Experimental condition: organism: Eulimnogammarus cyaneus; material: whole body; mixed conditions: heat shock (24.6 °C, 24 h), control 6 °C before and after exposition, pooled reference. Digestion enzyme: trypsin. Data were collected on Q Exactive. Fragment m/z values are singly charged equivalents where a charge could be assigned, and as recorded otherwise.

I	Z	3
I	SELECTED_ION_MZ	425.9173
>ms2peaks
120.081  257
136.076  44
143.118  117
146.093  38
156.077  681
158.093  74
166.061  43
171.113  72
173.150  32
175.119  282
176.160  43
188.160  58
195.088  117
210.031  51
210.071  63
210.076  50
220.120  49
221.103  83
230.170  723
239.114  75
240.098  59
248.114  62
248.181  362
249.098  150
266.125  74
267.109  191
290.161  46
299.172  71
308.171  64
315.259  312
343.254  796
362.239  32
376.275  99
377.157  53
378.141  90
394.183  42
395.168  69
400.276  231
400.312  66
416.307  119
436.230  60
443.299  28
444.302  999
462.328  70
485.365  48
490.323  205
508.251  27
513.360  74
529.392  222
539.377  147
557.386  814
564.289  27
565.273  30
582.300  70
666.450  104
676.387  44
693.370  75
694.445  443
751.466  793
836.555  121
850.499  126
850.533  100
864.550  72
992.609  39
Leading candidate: (tmt)-LTLHGLQQH
Certainty: 0.99
Formula: C54[13C]4H95N16[15N]O15
Calculated mass: 1274.7298 Da
Matched intensity: 69%
Backbone bonds with an ion: 8 of 8
Precursor neutral mass: 1274.730 Da
Peptide ends: one end was not made by the enzyme
Order not fixed by the main ion series: none
Peak annotations: int. GL-28 at 143.12, y1 at 156.08, int. GL at 171.11, int. HG at 195.09, tag ion at 230.17, y2-18 at 266.13, y2-17 at 267.11, int. GLQ at 299.17, int. LHG at 308.17, a1 at 315.26, b1 at 343.25, y3-18 at 394.18, y3-17 at 395.17, a2 at 416.31, int. HGLQ at 436.23, b2 at 444.30, y4-17 at 508.25, a3 at 529.39, b3-18 at 539.38, b3 at 557.39, y5-17 at 565.27, y5 at 582.30, a4 at 666.45, b4 at 694.45, b5 at 751.47, a6 at 836.56, b6 at 864.55, b7 at 992.61